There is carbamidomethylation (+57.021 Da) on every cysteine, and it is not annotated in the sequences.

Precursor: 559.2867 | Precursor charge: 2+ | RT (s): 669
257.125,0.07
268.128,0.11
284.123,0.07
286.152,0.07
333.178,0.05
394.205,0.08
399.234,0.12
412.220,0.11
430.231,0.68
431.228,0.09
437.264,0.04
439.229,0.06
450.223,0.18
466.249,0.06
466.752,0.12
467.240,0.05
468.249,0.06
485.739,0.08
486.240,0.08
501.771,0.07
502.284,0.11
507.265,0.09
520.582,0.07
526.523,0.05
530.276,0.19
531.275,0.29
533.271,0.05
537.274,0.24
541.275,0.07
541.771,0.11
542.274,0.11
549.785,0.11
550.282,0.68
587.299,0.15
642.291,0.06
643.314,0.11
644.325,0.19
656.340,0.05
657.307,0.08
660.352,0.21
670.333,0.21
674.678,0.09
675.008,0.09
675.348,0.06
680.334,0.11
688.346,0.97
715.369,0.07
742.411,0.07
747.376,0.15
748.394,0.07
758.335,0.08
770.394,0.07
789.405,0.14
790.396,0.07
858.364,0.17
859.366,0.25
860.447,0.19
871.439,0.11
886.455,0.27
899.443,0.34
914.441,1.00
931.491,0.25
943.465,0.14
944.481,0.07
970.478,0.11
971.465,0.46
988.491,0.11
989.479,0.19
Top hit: RELMGTPEGK
Reliability: very strong, 99%
Molecular formula: C46H80N14O16S
Precursor mass error: -0.8 ppm
Bond coverage: 8 of 9
Protein match: Adventurous-gliding motility protein Z (aglZ, Q1D823)
Location: 206-215
Stretches of unproven order: R1-E2
Identified fragments:
* 284.12 = int. PEG
* 286.15 = b2
* 333.18 = y3
* 399.23 = b3
* 412.22 = y4-H2O
* 430.23 = y4
* 486.24 = b9(2+)
* 502.28 = a4
* 530.28 = b4
* 531.28 = y5
* 550.28 = precursor-H2O(2+)
* 587.30 = b5
* 660.35 = a6
* 670.33 = b6-H2O
* 688.35 = b6
* 914.44 = b8
* 943.47 = y9-H2O
* 971.47 = b9

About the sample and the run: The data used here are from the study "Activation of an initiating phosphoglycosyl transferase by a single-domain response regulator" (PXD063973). The sample is from Myxococcus xanthus DK 1622. The digestion used trypsin. Spectra from Orbitrap Exploris 480, fragmentation method HCD.